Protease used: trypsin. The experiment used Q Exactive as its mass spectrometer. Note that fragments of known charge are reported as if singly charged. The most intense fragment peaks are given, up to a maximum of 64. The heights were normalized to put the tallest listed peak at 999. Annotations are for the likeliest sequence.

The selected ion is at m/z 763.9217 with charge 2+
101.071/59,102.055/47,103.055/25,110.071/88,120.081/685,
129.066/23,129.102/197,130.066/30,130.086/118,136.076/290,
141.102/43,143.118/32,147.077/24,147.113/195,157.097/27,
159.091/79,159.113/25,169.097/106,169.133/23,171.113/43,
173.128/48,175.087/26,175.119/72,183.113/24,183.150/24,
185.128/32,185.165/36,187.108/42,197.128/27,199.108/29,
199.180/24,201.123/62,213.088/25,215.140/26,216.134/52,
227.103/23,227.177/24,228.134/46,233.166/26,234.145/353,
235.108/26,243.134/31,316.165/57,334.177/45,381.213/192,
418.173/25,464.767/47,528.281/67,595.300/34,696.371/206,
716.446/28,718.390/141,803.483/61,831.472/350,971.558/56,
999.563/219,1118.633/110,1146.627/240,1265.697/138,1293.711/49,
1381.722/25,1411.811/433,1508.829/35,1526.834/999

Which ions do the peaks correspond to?
- y1, 147.113
- y2, 234.145
- y3, 381.213
- y4, 528.281
- y6, 696.371
- y12, 1411.811
- b6, 718.390
- b7, 831.472
- b8²⁺, 464.767
- b9, 999.563
- b10, 1146.627
- y1-H2O, 129.102
- y1-NH3, 130.086
- y2-H2O, 216.134
- b3-NH3, 418.173
- a7, 803.483
- a10, 1118.633
- p, 1526.834
- internal-PA-CO, 141.102
- internal-VA-CO, 143.118
- internal-PA, 169.097
- internal-VA, 171.113
- internal-AI, 185.128
- internal-FS, 235.108
- internal-PAF, 316.165
- imm(F), 120.081
- imm(Y), 136.076

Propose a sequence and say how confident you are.
DYRLVAIPAFFSK
Chance of being right: 99%

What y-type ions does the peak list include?
y1, y2, y3, y4, y6 and y12.

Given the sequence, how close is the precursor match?
The theoretical m/z is 763.9219, which gives an error of -0.3 ppm.

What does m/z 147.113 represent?
At m/z 147.113: y1, corresponding to the last residue (K), charge 1+.

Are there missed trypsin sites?
1, C-terminal to R3.